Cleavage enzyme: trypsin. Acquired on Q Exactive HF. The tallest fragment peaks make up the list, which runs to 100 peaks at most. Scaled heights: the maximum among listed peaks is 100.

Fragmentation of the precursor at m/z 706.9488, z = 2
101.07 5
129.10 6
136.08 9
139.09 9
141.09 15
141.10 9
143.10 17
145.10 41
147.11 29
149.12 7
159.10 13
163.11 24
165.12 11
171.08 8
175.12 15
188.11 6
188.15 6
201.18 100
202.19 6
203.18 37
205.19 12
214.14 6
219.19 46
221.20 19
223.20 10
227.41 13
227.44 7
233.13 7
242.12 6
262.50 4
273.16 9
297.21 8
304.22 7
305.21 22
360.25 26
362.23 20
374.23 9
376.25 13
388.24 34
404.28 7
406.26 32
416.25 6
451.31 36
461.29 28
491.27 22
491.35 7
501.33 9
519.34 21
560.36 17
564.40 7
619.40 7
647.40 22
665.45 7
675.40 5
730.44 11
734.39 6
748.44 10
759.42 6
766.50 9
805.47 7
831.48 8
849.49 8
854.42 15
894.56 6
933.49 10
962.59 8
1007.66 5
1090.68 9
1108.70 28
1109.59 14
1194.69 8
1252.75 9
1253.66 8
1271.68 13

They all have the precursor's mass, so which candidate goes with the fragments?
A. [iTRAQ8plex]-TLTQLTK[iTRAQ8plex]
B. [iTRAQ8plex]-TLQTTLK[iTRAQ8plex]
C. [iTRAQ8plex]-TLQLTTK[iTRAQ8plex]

Chosen: B ([iTRAQ8plex]-TLQTTLK[iTRAQ8plex]). Match counts for b and y ions: 8 for A, 12 for B and 8 for C.

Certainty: high, 99%
Annotated peaks: 101.07 is Imm-Q, 305.21 is whole tag, 406.26 is b1, 451.31 is y1, 491.35 is a2, 501.33 is b2-H2O, 519.34 is b2, 564.40 is y2, 619.40 is a3, 647.40 is b3, 665.45 is y3, 730.44 is b4-H2O, 748.44 is b4, 766.50 is y4, 831.48 is b5-H2O, 849.49 is b5, 894.56 is y5, 962.59 is b6, 1007.66 is y6